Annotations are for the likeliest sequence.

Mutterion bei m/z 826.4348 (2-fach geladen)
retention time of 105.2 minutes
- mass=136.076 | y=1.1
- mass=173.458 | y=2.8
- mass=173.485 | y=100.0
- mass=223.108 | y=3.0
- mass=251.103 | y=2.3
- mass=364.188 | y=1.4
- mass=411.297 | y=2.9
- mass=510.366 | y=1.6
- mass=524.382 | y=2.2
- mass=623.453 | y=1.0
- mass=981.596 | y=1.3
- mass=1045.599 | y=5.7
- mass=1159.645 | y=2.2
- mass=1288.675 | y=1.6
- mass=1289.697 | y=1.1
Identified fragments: y9 1045.599; y10 1159.645; y11 1288.675; b2 251.103; b3 364.188; y9-CH4SO 981.596; a2 223.108; Y immonium 136.076
Peptide call: SYLENPSLM[Oxidation]LLDLK
Probability: 0.90
Lower-ranked matches: nothing close
Calculated mass: 1650.8539 Da | Precursor error: +0.7 ppm | Matched intensity: 14% | Cleavages seen: 4 of 13 | Order taken from the database: S1-Y2, P6-K14

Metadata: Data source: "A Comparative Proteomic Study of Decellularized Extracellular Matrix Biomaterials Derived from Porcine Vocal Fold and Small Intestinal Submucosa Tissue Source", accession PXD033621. Sample from Sus scrofa. Sample details: material: vocal fold; treatment: decellularized. The enzyme used for digestion was trypsin. Spectra from Orbitrap Fusion.